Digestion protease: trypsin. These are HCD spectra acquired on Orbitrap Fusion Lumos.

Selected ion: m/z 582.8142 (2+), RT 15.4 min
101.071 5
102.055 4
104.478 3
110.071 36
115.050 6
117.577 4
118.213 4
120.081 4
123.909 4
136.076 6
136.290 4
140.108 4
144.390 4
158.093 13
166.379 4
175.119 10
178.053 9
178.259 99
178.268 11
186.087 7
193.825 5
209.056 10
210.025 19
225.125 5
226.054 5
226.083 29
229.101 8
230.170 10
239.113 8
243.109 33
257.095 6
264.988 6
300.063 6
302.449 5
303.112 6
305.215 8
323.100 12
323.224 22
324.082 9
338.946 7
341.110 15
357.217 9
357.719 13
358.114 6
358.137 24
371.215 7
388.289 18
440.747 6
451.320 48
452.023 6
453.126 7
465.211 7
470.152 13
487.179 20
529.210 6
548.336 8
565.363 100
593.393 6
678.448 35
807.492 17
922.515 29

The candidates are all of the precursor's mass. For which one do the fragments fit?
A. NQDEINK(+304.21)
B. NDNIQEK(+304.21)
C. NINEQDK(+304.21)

A. Totals of matched b and y ions: 8 for A, 1 for B and 1 for C.

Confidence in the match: confident
Ion assignments: 451.320 y1, 565.363 y2, 678.448 y3, 807.492 y4, 922.515 y5, 243.109 b2, 358.137 b3, 487.179 b4, 548.336 y2-NH3, 226.083 b2-NH3, 341.110 b3-NH3, 470.152 b4-NH3, 101.071 imm Q, 102.055 imm E, 305.215 tag ion